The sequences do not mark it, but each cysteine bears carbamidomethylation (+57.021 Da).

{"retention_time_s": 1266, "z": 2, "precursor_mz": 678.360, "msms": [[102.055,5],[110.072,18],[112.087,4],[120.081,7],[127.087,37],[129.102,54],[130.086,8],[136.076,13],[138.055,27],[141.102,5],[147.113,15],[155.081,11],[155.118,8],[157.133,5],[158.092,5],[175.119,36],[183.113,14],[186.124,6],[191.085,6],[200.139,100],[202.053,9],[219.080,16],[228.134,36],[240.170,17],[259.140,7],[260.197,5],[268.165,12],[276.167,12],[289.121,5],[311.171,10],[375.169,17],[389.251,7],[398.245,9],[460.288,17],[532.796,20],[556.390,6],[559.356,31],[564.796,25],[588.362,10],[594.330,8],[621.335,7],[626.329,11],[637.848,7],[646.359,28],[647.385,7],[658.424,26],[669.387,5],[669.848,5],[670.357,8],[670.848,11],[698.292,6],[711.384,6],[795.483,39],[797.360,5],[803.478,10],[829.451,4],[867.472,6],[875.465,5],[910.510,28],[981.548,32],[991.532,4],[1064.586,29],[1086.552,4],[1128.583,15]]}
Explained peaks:
mz,ion
175.119,y(1)
276.167,y(2)
389.251,y(3)
460.288,y(4)
559.356,y(5)
658.424,y(6)
795.483,y(7)
398.245,y(7)++
910.510,y(8)
981.548,y(9)
1128.583,y(10)
564.796,y(10)++
621.335,y(11)++
228.134,b(2)
375.169,b(3)
698.292,b(6)
797.360,b(7)
158.092,y(1)-NH3
259.140,y(2)-NH3
1064.586,y(10)-CH4SO
532.796,y(10)-CH4SO++
311.171,b(3)-CH4SO
200.139,a(2)
646.359,precursor-CH4SO++
669.848,precursor-NH3++
191.085,int(M(+15.99)A-CO)
219.080,int(M(+15.99)A)
110.072,imm(H)
112.087,imm(R-NH3)
Assignment: NIM(+15.99)AN(+0.98)HVVAITR
Certainty: 0.99
Mods: oxidation on M3 and deamidation on N5
Elemental formula: C57H98N18O18S
Calculated monoisotopic mass: 1354.7027 Da
Backbone bonds with an ion: 11 of 11
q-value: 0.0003
Protein match: Methyl-coenzyme M reductase II subunit beta (mrtB, P21111)
Organism: Methanothermobacter thermautotrophicus
Measured neutral mass: 1354.705 Da
Stretches of unproven order: none

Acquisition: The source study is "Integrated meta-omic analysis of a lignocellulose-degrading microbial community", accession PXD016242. Experimental condition: organism: SEM1b microbial consortium (Ruminiclostridium thermocellum, Coprothermobacter proteolyticus, Methanothermobacter thermautotrophicus and others); material: cells from culture; medium: spruce cellulose medium; time: 23 h. Proteins were digested with trypsin. Note that the data were acquired on Q Exactive with HCD fragmentation.